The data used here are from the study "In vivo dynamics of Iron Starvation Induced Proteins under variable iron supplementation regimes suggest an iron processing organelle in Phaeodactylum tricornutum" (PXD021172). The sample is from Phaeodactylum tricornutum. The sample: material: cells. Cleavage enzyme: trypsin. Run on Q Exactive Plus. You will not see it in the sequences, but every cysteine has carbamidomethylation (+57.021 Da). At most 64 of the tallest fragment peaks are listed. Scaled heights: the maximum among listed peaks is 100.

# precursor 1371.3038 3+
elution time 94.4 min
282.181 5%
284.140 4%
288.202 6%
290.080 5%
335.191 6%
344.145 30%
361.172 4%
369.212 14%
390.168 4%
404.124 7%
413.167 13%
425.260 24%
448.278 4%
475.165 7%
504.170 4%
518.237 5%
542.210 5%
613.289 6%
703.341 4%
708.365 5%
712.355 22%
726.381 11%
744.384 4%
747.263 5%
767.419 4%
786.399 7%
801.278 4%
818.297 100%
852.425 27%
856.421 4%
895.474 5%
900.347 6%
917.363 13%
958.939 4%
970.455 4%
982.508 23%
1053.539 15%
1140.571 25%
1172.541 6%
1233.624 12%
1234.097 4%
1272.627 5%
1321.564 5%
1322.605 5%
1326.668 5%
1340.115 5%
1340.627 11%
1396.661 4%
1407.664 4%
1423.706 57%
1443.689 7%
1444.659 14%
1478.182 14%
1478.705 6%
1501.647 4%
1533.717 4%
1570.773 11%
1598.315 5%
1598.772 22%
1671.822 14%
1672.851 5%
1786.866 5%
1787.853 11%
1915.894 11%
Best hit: [Acetyl]-TEACENAVLQYLSTSSDATIEDTFPWSASQNLDHLR
Chance of being right: 0.99
Next best: none close
Modifications: acetylation on the N-terminus; Precursor error: +3.5 ppm; Cleavages seen: 19 of 35; From protein: Uncharacterized protein (PTTT1_LOCUS27616, A0A8J9SY17); Location: 2-37; Organism: Phaeodactylum tricornutum; Observed mass: 4110.890 Da; Stretches of unproven order: T1-A3, E5-N6, L9-Y11, L12-I20, N31-D33, L35-R36
Fragment assignments:
284.14	PW internal
288.20	y2
290.08	CE internal
344.15	b3
404.12	CEN internal
425.26	y3
504.17	b4
518.24	FPWS internal
703.34	y12-18^2
712.36	y12^2
747.26	b6
767.42	y6
801.28	b7-17
818.30	b7
895.47	y7
900.35	b8-17
917.36	b8
982.51	y8
1053.54	y9
1140.57	y10
1321.56	b11
1326.67	y11
1423.71	y12
1570.77	y13
1671.82	y14
1786.87	y15
1915.89	y16